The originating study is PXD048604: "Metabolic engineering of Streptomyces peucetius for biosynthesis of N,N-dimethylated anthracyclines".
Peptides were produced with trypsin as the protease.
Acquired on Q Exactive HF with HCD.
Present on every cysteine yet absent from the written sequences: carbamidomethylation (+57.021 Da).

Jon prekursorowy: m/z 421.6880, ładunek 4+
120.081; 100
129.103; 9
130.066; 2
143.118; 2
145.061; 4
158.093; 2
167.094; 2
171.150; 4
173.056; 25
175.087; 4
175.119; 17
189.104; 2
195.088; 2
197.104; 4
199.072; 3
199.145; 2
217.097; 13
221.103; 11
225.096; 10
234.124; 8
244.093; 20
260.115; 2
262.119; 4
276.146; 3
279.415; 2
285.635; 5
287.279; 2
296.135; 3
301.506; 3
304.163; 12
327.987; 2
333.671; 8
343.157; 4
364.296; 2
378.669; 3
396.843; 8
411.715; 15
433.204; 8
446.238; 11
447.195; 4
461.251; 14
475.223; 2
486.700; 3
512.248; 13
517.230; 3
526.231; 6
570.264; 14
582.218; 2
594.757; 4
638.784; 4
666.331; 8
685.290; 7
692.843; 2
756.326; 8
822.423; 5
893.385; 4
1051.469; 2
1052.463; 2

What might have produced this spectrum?
FNFSHGTHADHEER (confident, 99%)

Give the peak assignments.
120.08 imm. F | 158.09 y1-NH3 | 167.09 HG-CO internal | 175.12 y1 | 195.09 HG internal | 234.12 a2 | 262.12 b2 | 285.64 y4²⁺ | 296.14 HGT internal | 304.16 y2 | 378.67 y6²⁺ | 396.84 y10³⁺ | 433.20 y3 | 447.20 y7²⁺ | 517.23 y9-H2O²⁺ | 526.23 y9²⁺ | 570.26 y4 | 594.76 y10²⁺ | 685.29 y5 | 756.33 y6 | 893.39 y7

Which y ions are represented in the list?
y1, y2, y3, y4, y5, y6, y7, y9 and y10.

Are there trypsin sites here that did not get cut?
Missed cleavages: none.

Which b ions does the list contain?
b2.